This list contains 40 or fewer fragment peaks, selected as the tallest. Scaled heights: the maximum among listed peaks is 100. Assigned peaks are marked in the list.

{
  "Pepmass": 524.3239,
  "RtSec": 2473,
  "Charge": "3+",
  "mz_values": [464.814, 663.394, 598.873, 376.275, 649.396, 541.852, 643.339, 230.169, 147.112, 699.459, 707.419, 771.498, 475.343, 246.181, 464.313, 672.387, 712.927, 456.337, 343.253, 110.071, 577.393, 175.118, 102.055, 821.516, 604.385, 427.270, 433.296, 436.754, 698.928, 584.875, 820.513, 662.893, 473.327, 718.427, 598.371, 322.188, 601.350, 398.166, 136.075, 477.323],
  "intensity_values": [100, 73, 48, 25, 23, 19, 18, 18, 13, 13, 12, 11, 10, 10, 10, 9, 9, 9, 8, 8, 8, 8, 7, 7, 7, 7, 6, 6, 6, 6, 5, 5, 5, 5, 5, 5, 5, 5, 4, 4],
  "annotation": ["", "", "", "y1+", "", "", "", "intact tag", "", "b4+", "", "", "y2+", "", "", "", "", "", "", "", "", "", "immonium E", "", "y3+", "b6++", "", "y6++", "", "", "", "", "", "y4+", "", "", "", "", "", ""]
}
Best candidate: LLK(tmt)DPGNEVK(tmt) (prob. 85%); or none of these (prob. 15%)
PTMs: a TMT 6/10/11-plex tag on K3 and a TMT 6/10/11-plex tag on K10
Formula: C65[13C]8H125N15[15N]2O20
Share of listed intensity explained: 17%
Backbone bonds with an ion: 5 of 9
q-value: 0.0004
Protein: Enoyl-CoA delta isomerase 2 (ECI2, A0ABI8A2R4)
Position in protein: 118-127

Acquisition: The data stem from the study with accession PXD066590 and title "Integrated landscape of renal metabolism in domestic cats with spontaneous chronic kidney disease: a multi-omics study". The sample is from Felis catus. The sample: material: kidney cortex. The protein sample was treated with trypsin for digestion. The experiment used Orbitrap Fusion Lumos as its mass spectrometer.